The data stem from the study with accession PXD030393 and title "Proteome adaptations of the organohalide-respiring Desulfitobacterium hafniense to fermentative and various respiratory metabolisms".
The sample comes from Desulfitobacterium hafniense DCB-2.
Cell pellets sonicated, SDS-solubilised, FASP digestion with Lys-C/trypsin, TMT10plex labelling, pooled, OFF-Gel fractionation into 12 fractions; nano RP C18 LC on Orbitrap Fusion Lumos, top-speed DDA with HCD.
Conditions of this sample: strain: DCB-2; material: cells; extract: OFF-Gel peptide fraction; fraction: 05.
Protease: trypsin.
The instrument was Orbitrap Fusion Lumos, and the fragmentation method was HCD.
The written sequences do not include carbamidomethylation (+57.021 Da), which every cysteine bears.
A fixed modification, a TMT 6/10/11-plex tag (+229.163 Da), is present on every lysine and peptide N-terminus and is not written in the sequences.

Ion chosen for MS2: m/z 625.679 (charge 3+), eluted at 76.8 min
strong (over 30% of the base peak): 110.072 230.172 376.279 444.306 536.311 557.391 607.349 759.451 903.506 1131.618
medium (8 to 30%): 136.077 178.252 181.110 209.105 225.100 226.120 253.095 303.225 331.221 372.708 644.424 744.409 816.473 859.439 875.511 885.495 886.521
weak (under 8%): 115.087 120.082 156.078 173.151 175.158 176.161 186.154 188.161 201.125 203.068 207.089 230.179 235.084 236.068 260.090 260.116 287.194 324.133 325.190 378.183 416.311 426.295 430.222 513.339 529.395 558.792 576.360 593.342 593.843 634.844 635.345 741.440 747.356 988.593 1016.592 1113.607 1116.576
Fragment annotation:
mz,ion
110.072,imm(H)
181.110,internal-HA-CO
201.125,internal-LS
203.068,internal-SD
209.105,internal-HA
225.100,internal-DH-CO
230.172,cleaved tag
253.095,internal-DH
260.090,internal-SDG
303.225,a1+
324.133,internal-DHA
331.221,b1+
372.708,y4++
376.279,y1+
416.311,a2+
426.295,b2-H2O+
430.222,y5++
444.306,b2+
529.395,a3+
536.311,y2+
557.391,b3+
558.792,y8++
607.349,y3+
634.844,b10++
644.424,b4+
741.440,b5-H2O+
744.409,y4+
759.451,b5+
816.473,b6+
859.439,y5+
875.511,a7+
885.495,b7-H2O+
903.506,b7+
988.593,a8+
1016.592,b8+
1113.607,b9-H2O+
1116.576,y8+
1131.618,b9+
Match: TLLSDGSLDHACK
ID confidence: secure
Alternative assignments: none in contention
PTMs: only the fixed ones
Elemental formula: C74[13C]8H137N19[15N]2O26S
Bonds covered: 12 of 12
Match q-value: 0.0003
From protein: Glycosyl transferase family 2 (Dhaf_4474, B8FWH8)
Measured neutral mass: 1874.015 Da
Stretches of unproven order: none